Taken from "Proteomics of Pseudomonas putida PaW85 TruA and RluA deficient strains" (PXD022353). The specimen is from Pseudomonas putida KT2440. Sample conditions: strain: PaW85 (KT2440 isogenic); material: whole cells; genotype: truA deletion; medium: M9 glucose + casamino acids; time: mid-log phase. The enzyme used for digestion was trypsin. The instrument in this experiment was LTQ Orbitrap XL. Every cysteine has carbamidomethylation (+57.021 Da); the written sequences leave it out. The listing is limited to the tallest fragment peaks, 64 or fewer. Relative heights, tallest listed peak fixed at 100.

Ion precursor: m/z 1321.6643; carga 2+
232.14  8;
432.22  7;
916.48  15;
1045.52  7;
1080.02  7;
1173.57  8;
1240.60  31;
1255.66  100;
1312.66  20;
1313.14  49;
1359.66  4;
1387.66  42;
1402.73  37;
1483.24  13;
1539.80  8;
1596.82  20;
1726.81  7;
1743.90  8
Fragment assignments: [(232.14, "y2 +GR"), (432.22, "y4 +AE"), (916.48, "y9"), (1045.52, "y10 +E"), (1255.66, "y12 +PI"), (1402.73, "y13 +F"), (1539.80, "y14 +H"), (1596.82, "y15 +G"), (1743.90, "y16 +F"), (1080.02, "y20^2"), (1240.60, "b12"), (1387.66, "b13 +F"), (1359.66, "a13"), (1312.66, "p-H2O^2"), (1313.14, "p-NH3^2")]
Possible peptides:
#1 IALGEGTEQFGHFPIEGNLSIAEGR: 90%
Mods: none; Calculated monoisotopic mass: 2641.3136 Da; Precursor error: +0.2 ppm; Share of listed intensity explained: 93%; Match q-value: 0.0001; Protein: Peptidoglycan-binding protein CsiV (PP_2147, Q88KZ2); Neutral mass: 2641.314 Da; Order not shown by the fragments: I1-E5, G6-Q9, P14-I15, G17-I21, A22-E23, G24-R25